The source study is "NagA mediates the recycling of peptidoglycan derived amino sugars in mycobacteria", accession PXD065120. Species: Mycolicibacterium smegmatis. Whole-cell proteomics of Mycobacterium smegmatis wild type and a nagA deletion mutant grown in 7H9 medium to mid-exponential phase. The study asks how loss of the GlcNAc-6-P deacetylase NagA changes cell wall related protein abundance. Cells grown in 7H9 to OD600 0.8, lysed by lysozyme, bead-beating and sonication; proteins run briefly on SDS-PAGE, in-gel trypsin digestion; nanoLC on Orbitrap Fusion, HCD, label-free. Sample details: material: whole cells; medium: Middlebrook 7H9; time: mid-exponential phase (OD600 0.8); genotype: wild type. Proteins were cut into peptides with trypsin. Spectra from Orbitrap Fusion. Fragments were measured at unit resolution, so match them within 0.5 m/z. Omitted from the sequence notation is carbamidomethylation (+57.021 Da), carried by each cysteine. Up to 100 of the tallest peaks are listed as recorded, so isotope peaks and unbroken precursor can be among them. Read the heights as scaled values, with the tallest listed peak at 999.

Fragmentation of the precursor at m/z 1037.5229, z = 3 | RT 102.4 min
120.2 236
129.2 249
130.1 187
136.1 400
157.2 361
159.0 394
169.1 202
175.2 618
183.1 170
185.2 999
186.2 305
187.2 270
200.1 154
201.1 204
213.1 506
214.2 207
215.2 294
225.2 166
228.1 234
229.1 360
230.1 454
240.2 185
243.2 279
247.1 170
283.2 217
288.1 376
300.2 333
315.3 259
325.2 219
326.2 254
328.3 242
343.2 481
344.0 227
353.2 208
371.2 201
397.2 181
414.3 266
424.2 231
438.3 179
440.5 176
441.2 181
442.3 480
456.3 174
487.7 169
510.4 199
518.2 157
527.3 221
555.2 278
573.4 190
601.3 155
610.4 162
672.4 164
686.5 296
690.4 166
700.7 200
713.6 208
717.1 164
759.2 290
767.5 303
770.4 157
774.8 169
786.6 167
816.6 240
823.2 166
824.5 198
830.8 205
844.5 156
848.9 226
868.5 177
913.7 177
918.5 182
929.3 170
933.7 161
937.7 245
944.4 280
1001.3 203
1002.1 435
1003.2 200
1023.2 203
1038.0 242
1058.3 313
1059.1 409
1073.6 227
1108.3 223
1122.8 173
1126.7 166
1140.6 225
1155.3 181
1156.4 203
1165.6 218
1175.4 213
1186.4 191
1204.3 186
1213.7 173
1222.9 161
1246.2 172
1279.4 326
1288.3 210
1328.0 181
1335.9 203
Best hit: LVSAAINNNVLFEADDHDVEQGWSVIVR
ID confidence: confident, 99%
Formula: C137H212N38O45 | Precursor mass error: -0.0 ppm | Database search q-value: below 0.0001 | Protein: Pyridoxamine 5'-phosphate oxidase-related, FMN-binding protein (MSMEI_5105, I7GF07)
Assigned peaks: a2 = 185.2 | y1 = 175.2 | b2 = 213.1 | b5 = 442.3 | Imm-W = 159.0 | y1-H2O = 157.2 | b3 = 300.2 | y18^2+ = 1058.3 | y6 = 759.2 | y8 = 944.4 | y7 = 816.6 | Imm-F = 120.2 | b5-H2O = 424.2 | y9 = 1073.6 | b4-H2O = 353.2 | b4 = 371.2 | y5 = 573.4 | b15^2+ = 786.6